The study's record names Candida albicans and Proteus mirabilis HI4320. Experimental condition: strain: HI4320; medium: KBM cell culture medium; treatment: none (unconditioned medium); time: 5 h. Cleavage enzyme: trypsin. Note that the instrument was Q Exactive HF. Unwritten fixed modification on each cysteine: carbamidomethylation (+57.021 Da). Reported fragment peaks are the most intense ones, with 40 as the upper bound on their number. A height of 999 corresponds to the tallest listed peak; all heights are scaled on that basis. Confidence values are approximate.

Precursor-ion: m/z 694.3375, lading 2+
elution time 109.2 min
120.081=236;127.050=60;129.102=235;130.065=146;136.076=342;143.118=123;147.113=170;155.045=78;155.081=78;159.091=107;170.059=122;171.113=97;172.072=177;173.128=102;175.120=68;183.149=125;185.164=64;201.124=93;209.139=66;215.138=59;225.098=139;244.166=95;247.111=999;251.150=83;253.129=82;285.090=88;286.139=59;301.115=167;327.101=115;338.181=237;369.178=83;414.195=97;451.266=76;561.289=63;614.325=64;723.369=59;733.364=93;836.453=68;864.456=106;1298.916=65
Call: GNELISHLYNPM
Certainty: 99%
Mods: none
Formula: C61H94N16O19S
Error: +0.2 ppm
Explained intensity: 44%
Protein match: Phosphoenolpyruvate-protein phosphotransferase (ptsI, B4EZR7)
Position in protein: 466-477
Observed mass: 1386.660 Da
Order not shown by the fragments: G1-N2, I5-L8, Y9-N10, P11-M12
Assignments:
ion	m/z
Y immonium	136.076
b2-NH3+	155.045
b2+	172.072
y2+	247.111
b3+	301.115
internal-ISH	338.181
b4+	414.195
internal-LISH	451.266
b7-H2O+	733.364
b8+	864.456